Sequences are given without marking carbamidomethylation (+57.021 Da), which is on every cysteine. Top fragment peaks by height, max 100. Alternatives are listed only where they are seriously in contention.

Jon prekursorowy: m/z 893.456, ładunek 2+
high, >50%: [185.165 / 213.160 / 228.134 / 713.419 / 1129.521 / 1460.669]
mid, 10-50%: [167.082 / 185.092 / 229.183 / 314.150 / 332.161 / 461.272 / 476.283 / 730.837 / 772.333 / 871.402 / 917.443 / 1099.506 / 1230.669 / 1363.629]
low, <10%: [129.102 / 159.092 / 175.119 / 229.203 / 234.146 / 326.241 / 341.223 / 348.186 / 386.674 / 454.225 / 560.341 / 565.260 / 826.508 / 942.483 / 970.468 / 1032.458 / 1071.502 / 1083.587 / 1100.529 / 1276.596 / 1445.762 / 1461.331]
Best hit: IVIPSFPDYYDLSTR - high
Modified residues: none; Elemental formula: C84H124N18O25; Calculated mass: 1784.8985 Da; Bonds covered: 9 of 14; From protein: Intermediate Filament Organize (ifo-1, Q20330); Position in protein: 491-505; Species: Caenorhabditis elegans; Precursor neutral mass: 1784.897 Da; Order taken from the database: I1-V2, Y9-D11, L12-T14
Identified fragments: 175.119 [y1] | 476.283 [y4] | 917.443 [y7] | 1032.458 [y8] | 1129.521 [y9] | 565.260 [y9++] | 1276.596 [y10] | 1363.629 [y11] | 1460.669 [y12] | 730.837 [y12++] | 213.160 [b2] | 326.241 [b3] | 185.165 [a2] | 167.082 [internal PS-H2O] | 185.092 [internal PS] | 314.150 [internal PSF-H2O] | 332.161 [internal PSF]

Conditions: The material is from Caenorhabditis elegans. Conditions of this sample: material: whole animals, neuronal proteins labelled by TurboID; genotype: pan-neuronal pkc-1(A160E) gain of function; pan-neuronal TurboID; time: young adult; extract: streptavidin-enriched proteins, total peptides. Protein digestion was performed with trypsin. The instrument was Q Exactive HF, and the fragmentation method was HCD.